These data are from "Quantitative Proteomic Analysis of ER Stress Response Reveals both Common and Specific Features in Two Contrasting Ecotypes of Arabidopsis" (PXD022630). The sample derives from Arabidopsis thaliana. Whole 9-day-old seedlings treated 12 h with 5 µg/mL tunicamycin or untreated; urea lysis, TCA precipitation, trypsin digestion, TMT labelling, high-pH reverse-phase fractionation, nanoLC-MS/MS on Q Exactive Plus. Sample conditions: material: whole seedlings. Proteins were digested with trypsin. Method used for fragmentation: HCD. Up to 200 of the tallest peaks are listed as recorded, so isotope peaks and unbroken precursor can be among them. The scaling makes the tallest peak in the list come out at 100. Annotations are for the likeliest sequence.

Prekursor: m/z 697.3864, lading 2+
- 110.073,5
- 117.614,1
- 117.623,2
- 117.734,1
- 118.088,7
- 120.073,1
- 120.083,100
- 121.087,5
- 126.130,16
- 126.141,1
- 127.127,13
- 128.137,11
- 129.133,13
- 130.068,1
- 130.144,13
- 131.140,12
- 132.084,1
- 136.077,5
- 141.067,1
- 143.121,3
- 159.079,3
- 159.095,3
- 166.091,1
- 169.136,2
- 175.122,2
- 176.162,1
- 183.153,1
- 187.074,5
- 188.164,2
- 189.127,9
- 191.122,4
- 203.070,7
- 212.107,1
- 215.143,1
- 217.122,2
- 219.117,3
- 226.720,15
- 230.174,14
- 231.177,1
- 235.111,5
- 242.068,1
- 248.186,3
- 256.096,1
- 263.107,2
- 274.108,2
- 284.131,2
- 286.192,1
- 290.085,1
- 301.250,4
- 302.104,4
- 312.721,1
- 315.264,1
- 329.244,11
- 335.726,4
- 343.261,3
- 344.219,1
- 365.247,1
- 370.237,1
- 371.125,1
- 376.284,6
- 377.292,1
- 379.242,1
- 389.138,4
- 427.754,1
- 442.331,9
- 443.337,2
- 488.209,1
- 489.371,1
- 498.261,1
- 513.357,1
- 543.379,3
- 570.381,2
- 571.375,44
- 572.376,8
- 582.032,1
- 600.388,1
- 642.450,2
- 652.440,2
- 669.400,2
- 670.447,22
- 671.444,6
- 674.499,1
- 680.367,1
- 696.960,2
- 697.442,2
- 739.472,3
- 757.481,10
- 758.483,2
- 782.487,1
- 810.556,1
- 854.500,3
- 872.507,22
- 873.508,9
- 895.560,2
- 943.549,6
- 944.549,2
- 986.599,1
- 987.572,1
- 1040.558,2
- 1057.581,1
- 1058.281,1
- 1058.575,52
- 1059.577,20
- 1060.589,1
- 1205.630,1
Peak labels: {"118.088": "y1 +V", "189.127": "y2 +A", "329.244": "b1 +[+229.1629]-V", "442.331": "b2 +L", "571.375": "b3 +E", "670.447": "b4 +V", "757.481": "b5 +S", "872.507": "b6 +D", "943.549": "b7 +A", "1058.575": "b8 +D", "652.440": "b4-H2O", "739.472": "b5-H2O", "854.500": "b6-H2O", "1040.558": "b8-H2O", "301.250": "a1", "543.379": "a3", "642.450": "a4", "159.079": "int DA-CO", "187.074": "int DA", "191.122": "int FA-CO", "203.070": "int SD", "219.117": "int FA", "235.111": "int DF-CO", "256.096": "int SDA-H2O", "263.107": "int DF", "274.108": "int SDA", "302.104": "int DAD", "389.138": "int SDAD", "120.083": "Imm-F", "230.174": "whole tag", "126.130": "reporter ion", "127.127": "reporter ion", "128.137": "reporter ion", "129.133": "reporter ion", "130.144": "reporter ion", "131.140": "reporter ion", "121.087": "Imm-F isotope", "231.177": "whole tag isotope", "443.337": "b2 isotope", "572.376": "b3 isotope", "671.444": "b4 isotope", "758.483": "b5 isotope", "873.508": "b6 isotope", "944.549": "b7 isotope", "1059.577": "b8 isotope", "1060.589": "b8 2nd isotope"}
Proposed sequence: [+229.1629]-VLEVSDADFAV (99%)
PTMs: a TMT 6/10/11-plex tag on the N-terminus; Chemical formula: C60[13C]4H101N12[15N]O21; Intensity explained: 81%; Bonds covered: 10 of 10; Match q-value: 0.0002; Residues whose order the peaks leave open: none